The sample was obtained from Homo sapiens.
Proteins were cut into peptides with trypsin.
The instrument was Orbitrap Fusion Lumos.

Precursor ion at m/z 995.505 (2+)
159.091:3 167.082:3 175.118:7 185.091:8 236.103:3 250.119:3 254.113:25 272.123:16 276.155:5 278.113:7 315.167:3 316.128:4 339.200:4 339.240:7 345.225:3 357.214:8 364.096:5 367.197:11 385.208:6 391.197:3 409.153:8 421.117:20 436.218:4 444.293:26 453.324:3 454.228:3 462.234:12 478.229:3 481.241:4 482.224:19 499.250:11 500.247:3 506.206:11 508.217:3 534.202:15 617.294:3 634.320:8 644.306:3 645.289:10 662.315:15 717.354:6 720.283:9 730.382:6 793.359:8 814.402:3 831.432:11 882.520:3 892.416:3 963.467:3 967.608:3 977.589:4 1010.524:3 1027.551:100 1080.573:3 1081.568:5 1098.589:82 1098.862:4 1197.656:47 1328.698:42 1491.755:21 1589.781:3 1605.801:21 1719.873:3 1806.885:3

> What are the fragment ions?
175.118  y1
345.225  y3
444.293  y4
730.382  y7
831.432  y8
1027.551  y10
1098.589  y11
1197.656  y12
1328.698  y13
1491.755  y14
1605.801  y15
185.091  b2
272.123  b3
385.208  b4
499.250  b5
662.315  b6
793.359  b7
892.416  b8
963.467  b9
814.402  y8-NH3
1010.524  y10-NH3
1080.573  y11-H2O
1081.568  y11-NH3
167.082  b2-H2O
254.113  b3-H2O
367.197  b4-H2O
481.241  b5-H2O
482.224  b5-NH3
644.306  b6-H2O
645.289  b6-NH3
357.214  a4
634.320  a6
250.119  internal NY-CO
278.113  internal NY
315.167  internal SIN
391.197  internal INY
409.153  internal NYM
478.229  internal SINY

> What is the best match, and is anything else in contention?
PSSINYMVAPVTGNDVGIR - very strong, 99%

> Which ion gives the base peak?
The peak at m/z 1027.551 is assigned to y10, which represents the last 10 residues (PVTGNDVGIR), charge 1+.

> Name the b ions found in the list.
b2, b3, b4, b5, b6, b7, b8 and b9.

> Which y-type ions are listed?
y1, y3, y4, y7, y8, y10, y11, y12, y13, y14 and y15.

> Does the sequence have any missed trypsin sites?
No, none.